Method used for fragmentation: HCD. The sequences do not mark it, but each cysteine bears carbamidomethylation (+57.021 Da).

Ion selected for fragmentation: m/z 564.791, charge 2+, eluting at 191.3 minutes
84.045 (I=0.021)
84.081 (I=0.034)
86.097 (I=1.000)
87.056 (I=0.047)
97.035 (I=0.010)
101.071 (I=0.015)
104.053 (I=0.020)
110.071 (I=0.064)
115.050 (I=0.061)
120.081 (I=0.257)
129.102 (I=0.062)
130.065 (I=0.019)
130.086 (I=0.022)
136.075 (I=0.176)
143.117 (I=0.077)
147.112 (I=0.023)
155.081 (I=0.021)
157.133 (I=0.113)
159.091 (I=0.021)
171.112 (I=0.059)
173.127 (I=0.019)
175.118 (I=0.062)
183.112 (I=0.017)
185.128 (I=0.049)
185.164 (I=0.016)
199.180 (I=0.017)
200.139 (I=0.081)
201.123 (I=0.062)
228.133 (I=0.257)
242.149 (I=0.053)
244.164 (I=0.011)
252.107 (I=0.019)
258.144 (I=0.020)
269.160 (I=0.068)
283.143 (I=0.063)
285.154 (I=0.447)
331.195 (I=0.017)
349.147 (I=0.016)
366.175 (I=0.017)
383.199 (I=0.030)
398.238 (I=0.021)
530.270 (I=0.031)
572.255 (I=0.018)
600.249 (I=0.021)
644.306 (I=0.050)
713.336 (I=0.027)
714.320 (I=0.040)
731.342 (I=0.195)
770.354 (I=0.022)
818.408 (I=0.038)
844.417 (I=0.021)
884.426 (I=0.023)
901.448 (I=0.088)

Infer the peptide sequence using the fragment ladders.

Precursor (2+) at m/z 564.791: neutral mass 1127.567 Da.

y ions: C-terminus first, starting mass water plus a proton (19.018):
y2 269.160: +250.142 = a gap that may be H + L/I (this step gives no order)
y3 383.199: +114.039 = N
y4 530.270: +147.071 = F
y5 644.306: +114.036 = N
y6 731.342: +87.036 = S
y8 901.448: +170.106 = a gap that may be A + V, or G + L/I (this step gives no order)
Whole peptide (MH+) minus the last y ion: 227.13 = a gap that may be A + R, or L/I + N, or Q + V (this step gives no order)

b series, read from the N-terminus, starting from a proton (1.007):
b ion 115.050: +114.043 = a gap consistent with N, or G + G
b ion 228.133: +113.083 = L/I
b ion 285.154: +57.021 = G
b ion 398.238: +113.084 = L/I

Sequence with mass gaps: <114.043>LGLSNFN<250.142>. Any L could be I.

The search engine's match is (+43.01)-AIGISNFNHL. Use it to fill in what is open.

(+43.01)-A accounts for the 114.043 gap (calc. 114.043).
HL accounts for the 250.142 gap (calc. 250.143).
The peptide's calculated mass is 1127.572 Da.

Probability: 0.99
Fragment annotation:
  269.160 y2
  383.199 y3
  530.270 y4
  644.306 y5
  731.342 y6
  366.175 y6²⁺
  901.448 y8
  115.050 b1
  228.133 b2
  285.154 b3
  398.238 b4
  713.336 y6-H2O
  714.320 y6-NH3
  884.426 y8-NH3
  87.056 a1
  200.139 a2
  143.117 internal IG-CO
  171.112 internal IG
  173.127 internal IS-CO
  183.112 internal IS-H2O
  201.123 internal IS
  252.107 internal NH
  258.144 internal GIS
  349.147 internal SNF
  86.097 imm L/I
  110.071 imm H
  120.081 imm F